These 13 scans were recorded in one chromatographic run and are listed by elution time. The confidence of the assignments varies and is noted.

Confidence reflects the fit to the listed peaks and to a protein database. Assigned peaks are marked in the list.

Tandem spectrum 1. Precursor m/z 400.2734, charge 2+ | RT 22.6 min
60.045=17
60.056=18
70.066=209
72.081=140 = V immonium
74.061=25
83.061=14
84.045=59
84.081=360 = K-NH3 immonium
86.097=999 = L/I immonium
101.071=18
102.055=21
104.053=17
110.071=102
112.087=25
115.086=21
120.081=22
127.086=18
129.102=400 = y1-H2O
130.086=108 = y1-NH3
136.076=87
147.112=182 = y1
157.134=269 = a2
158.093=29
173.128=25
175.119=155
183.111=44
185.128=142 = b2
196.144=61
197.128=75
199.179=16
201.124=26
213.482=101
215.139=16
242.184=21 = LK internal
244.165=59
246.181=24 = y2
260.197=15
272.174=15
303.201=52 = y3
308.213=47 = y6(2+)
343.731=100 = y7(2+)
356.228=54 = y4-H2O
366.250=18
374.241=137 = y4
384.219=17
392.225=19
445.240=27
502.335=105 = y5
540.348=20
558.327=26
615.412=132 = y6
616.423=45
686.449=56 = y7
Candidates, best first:
  LALKAGVK | strong
Calculated mass: 798.5327 Da
Mass error: -0.6 ppm
Bonds covered: 7 of 7

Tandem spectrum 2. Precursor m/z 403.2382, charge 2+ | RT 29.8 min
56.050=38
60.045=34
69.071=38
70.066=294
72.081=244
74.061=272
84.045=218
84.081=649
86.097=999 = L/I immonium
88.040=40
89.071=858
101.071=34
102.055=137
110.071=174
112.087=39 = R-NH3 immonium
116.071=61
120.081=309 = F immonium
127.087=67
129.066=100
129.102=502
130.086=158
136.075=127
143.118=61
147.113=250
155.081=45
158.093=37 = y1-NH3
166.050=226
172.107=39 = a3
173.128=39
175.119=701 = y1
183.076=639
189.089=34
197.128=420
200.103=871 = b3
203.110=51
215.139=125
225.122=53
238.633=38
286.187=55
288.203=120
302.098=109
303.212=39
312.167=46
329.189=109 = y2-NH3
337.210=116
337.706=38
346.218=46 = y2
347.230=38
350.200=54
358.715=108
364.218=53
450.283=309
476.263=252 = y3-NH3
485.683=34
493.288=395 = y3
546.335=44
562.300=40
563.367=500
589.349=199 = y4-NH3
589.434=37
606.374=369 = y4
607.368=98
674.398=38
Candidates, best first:
  AAGIFK[Carbamyl]R | strong
Calculated mass: 804.4606 Da
Mass error: +1.5 ppm
Bonds covered: 4 of 6
Protein match: 60S ribosomal protein L13 (DPMN_177720, A0A9D4IKG3)

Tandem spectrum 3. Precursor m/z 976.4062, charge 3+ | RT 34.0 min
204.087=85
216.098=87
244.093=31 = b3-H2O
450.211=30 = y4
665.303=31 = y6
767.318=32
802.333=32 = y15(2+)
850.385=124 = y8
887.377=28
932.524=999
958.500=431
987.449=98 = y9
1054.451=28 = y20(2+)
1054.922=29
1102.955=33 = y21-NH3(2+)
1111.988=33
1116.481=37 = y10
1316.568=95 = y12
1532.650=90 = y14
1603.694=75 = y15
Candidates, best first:
  SSSQENANSC[Carbamidomethyl]SGLASEAEEHGQSQSMGR at M+2 | strong
Calculated mass: 2924.1897 Da
Bonds covered: 9 of 27
Protein match: 2'-phosphotransferase (DPMN_099354, A0A9D4LDW4)

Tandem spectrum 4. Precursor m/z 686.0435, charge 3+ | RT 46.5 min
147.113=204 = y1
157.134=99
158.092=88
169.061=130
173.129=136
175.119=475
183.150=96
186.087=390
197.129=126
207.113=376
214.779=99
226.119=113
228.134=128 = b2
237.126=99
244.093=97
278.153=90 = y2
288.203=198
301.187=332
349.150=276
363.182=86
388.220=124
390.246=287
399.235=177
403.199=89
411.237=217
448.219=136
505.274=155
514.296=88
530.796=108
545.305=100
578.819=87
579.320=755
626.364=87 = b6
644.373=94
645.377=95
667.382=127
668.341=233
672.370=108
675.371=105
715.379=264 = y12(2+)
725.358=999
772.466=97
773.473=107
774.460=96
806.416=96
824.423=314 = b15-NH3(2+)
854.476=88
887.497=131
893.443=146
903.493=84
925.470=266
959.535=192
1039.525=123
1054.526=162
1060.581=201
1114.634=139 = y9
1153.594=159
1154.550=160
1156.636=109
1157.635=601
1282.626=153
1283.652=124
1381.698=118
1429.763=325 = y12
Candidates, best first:
  VQGNKVPMSPVIREEIMK at M+1 | moderate

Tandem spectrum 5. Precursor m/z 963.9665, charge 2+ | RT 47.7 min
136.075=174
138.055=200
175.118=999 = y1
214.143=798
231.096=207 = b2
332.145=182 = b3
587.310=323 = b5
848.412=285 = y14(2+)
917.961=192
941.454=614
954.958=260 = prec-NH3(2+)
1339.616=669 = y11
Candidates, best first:
  TETVRPC[Carbamidomethyl]TIESC[Carbamidomethyl]AFVR at M+1 | strong
Calculated mass: 1924.9135 Da
Bonds covered: 4 of 15
Protein match: carnitine O-palmitoyltransferase (DPMN_049566, A0A9D4CFY1)

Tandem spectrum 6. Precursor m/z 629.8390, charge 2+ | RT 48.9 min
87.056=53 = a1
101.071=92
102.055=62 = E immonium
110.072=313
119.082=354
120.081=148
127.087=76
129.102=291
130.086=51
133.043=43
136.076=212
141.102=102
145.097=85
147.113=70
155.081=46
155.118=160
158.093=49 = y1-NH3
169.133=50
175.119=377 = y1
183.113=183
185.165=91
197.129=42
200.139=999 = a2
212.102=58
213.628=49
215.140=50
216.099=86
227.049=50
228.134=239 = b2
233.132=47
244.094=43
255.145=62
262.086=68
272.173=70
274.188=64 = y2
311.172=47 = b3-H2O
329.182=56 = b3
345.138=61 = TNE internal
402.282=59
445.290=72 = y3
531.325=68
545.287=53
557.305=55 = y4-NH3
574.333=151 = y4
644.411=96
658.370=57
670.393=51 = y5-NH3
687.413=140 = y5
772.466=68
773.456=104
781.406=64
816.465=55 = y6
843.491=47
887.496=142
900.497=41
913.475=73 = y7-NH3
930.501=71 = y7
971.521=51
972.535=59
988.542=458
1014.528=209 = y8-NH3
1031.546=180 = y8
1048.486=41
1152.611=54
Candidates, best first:
  NITNEIEK[Carbamyl]VR | strong
Calculated mass: 1257.6677 Da
Mass error: -3.4 ppm
Bonds covered: 8 of 9
Protein match: Transglutaminase-like domain-containing protein (DPMN_165243, A0A9D4EVQ6)

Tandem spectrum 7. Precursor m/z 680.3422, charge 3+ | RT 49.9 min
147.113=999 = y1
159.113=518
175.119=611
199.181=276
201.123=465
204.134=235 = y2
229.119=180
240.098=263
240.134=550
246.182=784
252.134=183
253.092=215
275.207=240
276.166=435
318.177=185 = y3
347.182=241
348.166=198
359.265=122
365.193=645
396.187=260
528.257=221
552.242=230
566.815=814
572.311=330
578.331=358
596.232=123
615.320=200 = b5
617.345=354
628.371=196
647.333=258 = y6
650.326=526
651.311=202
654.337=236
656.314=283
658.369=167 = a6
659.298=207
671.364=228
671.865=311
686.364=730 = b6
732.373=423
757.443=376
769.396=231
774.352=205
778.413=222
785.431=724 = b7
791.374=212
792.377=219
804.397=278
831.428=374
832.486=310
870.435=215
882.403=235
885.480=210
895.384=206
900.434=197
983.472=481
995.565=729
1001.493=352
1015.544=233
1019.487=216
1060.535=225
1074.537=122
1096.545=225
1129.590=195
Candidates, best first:
  DRVPFAVVGSNM[Oxidation]TTEVNGK at M+2 | strong
Calculated mass: 2035.9997 Da
Bonds covered: 7 of 18
Protein match: Septin-7 (DPMN_193082, A0A9D3Y618)

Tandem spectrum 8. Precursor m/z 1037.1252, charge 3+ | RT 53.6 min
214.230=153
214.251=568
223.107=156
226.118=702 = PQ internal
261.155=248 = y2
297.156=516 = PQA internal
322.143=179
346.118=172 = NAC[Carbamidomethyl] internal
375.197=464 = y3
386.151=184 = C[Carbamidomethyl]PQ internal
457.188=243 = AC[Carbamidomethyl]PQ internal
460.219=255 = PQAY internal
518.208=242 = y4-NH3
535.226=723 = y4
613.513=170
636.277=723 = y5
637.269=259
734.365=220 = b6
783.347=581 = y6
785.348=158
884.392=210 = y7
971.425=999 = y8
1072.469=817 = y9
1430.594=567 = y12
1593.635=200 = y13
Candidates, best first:
  IFKNAC[Carbamidomethyl]PQAYSYAYDDQTSTFTC[Carbamidomethyl]NNK at M+2 | strong
Calculated mass: 3106.3437 Da
Bonds covered: 11 of 25
Protein match: Thaumatin-like protein (DPMN_098697, A0A9D4LCL7)

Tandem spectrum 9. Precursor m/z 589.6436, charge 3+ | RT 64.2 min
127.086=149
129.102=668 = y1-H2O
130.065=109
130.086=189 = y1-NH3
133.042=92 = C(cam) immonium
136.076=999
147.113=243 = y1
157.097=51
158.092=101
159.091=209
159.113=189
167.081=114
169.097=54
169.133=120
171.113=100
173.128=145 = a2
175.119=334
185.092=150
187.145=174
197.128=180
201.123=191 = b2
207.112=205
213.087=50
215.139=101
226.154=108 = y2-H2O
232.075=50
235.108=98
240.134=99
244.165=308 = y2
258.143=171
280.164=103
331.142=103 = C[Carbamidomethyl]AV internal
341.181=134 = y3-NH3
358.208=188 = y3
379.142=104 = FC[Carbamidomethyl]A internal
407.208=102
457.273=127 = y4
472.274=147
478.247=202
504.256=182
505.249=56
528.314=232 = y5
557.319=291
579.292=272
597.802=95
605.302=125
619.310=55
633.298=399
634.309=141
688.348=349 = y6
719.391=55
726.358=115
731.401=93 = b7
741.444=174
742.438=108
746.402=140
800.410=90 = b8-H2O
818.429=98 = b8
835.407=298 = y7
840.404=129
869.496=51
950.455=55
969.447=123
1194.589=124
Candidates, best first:
  ISKSSIDSLFC[Carbamidomethyl]AVNPK at M+1 | very strong
Calculated mass: 1764.9080 Da
Bonds covered: 10 of 15
Protein match: Coronin (DPMN_178952, A0A9D4EDQ1)

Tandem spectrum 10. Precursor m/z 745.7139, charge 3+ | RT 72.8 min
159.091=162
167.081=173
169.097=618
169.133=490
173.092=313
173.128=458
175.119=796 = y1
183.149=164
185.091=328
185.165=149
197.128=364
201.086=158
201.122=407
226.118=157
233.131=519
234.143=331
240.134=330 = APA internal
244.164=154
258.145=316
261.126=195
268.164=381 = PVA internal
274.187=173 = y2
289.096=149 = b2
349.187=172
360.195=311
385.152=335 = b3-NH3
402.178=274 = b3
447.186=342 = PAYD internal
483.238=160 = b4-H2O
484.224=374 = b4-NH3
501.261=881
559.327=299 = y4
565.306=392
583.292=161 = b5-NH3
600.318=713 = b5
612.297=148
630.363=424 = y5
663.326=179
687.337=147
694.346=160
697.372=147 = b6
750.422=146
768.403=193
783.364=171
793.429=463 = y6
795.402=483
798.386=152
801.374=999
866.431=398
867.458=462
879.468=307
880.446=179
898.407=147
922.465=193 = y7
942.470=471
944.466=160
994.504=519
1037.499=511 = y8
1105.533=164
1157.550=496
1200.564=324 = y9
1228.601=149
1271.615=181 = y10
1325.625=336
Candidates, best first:
  QC[Carbamidomethyl]IVVPVAPAYDEYANK[Carbamyl]VR | strong
Calculated mass: 2234.1154 Da
Mass error: +2.0 ppm
Bonds covered: 13 of 18
Protein match: threonine--tRNA ligase (DPMN_048285, A0A9D4DAY6)

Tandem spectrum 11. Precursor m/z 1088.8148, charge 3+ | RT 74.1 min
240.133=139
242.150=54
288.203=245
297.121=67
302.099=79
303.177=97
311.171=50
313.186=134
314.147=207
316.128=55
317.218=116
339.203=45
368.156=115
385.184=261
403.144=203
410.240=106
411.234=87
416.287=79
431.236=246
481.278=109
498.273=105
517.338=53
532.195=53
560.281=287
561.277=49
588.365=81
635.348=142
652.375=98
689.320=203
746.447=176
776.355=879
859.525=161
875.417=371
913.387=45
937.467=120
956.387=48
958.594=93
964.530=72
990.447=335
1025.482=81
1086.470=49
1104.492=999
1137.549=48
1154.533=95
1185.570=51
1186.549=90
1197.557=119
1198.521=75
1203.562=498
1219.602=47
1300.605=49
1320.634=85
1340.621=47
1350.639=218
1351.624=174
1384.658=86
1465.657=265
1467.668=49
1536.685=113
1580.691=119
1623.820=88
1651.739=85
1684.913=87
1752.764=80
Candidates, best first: no confident match

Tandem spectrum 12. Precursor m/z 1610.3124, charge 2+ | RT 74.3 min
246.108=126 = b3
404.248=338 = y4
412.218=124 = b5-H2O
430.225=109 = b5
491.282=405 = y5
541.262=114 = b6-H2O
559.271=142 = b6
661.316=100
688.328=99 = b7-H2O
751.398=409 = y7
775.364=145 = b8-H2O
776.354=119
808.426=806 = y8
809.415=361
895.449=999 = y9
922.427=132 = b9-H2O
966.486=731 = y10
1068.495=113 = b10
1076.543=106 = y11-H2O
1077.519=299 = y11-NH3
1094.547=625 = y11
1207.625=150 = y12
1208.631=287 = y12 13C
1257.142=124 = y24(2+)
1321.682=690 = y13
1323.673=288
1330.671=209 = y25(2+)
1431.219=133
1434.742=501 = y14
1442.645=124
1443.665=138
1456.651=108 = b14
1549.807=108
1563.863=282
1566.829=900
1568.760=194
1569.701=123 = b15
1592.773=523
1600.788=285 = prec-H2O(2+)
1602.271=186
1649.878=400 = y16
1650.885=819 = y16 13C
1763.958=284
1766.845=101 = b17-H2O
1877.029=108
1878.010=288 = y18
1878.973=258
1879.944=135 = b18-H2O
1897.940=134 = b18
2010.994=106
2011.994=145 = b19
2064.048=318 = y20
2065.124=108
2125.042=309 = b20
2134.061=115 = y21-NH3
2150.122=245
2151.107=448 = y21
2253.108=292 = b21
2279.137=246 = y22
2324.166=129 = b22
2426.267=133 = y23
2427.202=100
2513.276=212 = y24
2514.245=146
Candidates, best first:
  TGSLAEFSFQSGEN[Deamidated]ISKLNIQASGPYSSVAK at M+1 | strong
Calculated mass: 3217.5779 Da
Bonds covered: 21 of 30
Protein match: Jacalin-type lectin domain-containing protein (DPMN_032081, A0A9D4M163)

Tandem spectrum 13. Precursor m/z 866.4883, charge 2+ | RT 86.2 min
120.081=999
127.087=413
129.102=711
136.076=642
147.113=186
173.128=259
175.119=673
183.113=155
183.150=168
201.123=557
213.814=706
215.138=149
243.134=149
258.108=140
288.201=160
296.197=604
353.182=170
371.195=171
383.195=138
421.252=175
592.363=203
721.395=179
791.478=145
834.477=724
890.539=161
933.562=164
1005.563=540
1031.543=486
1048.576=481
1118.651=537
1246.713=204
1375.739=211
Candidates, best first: unassigned

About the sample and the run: Source organism: Dreissena polymorpha. The study looks for immune proteins of the zebra mussel Dreissena polymorpha by exposing pooled hemolymph ex vivo for 4 h to the protozoan Cryptosporidium parvum or to RNA poly I:C (a virus mimic), against unexposed controls. Hemocytes and plasma were analysed separately by label-free shotgun proteomics, with five replicates per condition and compartment. Proteins were proteolysed with trypsin. These spectra were measured on Q Exactive HF.